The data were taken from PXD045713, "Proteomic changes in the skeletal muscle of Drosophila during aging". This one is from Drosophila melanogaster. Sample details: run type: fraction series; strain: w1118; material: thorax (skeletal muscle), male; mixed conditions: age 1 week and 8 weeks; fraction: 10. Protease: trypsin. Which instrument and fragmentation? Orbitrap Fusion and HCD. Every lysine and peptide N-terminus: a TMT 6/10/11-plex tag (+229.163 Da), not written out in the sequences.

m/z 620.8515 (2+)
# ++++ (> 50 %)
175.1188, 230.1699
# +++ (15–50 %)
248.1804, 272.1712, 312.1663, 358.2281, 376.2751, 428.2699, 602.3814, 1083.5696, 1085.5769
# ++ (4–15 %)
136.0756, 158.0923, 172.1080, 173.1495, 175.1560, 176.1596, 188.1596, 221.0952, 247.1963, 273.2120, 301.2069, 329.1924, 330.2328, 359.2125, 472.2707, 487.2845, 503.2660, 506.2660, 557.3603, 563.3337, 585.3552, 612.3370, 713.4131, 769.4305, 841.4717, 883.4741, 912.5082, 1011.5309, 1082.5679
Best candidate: QNLQQAPGR
Conf.: 0.99
PTMs: only the fixed ones | Chemical formula: C49[13C]4H90N17[15N]O16 | Calculated mass: 1239.6887 Da | Share of listed intensity explained: 53% | Backbone bonds with an ion: 7 of 8 | Protein match: SD06626p (Chro, Q8T9D1) | Protein's organism: Drosophila melanogaster | Measured neutral mass: 1239.688 Da | Residues whose order the peaks leave open: P7-G8
Marked peaks: 158.09 -> y1-NH3 | 175.12 -> y1 | 230.17 -> cleaved tag | 312.17 -> y3-NH3 | 329.19 -> y3 | 330.23 -> a1 | 358.23 -> b1 | 472.27 -> b2 | 557.36 -> a3 | 585.36 -> b3 | 612.34 -> precursor-NH3^2 | 713.41 -> b4 | 769.43 -> y7 | 841.47 -> b5 | 883.47 -> y8 | 912.51 -> b6